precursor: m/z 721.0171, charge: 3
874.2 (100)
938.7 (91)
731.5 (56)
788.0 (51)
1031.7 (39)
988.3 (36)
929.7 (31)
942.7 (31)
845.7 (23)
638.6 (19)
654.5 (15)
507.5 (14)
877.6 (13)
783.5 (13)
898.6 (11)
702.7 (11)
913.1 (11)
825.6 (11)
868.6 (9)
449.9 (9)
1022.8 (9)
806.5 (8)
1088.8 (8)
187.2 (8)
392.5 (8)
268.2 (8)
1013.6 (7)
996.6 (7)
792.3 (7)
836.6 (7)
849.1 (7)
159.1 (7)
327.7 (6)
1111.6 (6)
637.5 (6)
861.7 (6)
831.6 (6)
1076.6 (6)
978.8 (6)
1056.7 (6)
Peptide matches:
1) VSVEGDLGEFDDDEPRILR | 0.99
Modified residues: none; Matched intensity: 79%; Backbone bonds with an ion: 13 of 18; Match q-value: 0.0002; Order not fixed by the main ion series: F10-D11, P15-R19
Ion assignments:
a2 159.1
b2 187.2
b3-H2O 268.2
y5++ 327.7
y6++ 392.5
y7++ 449.9
y8++ 507.5
y5-NH3 637.5
y10++ 638.6
y5 654.5
y11++ 702.7
y12++ 731.5
y6 783.5
y13++ 788.0
y14-H2O++ 836.6
y14++ 845.7
b9-H2O 868.6
y15++ 874.2
y7 898.6
y16++ 938.7
y17++ 988.3
y8-NH3 996.6
y8 1013.6
y18-H2O++ 1022.8
y18++ 1031.7
y9-NH3 1111.6

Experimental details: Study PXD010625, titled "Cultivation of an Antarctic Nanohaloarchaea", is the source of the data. Sample details: run type: fraction series; organism: Candidatus Nanohaloarchaeum antarcticus with Halorubrum lacusprofundi (enrichment co-culture); material: cells (whole cell protein extract); extract: SDS-PAGE gel slice, in-gel trypsin digest; fraction: gel slice below 52 kDa. Digestion was done with trypsin. The instrument was Orbitrap Fusion Lumos. Fragment masses are of low resolution, good to about 0.5 m/z.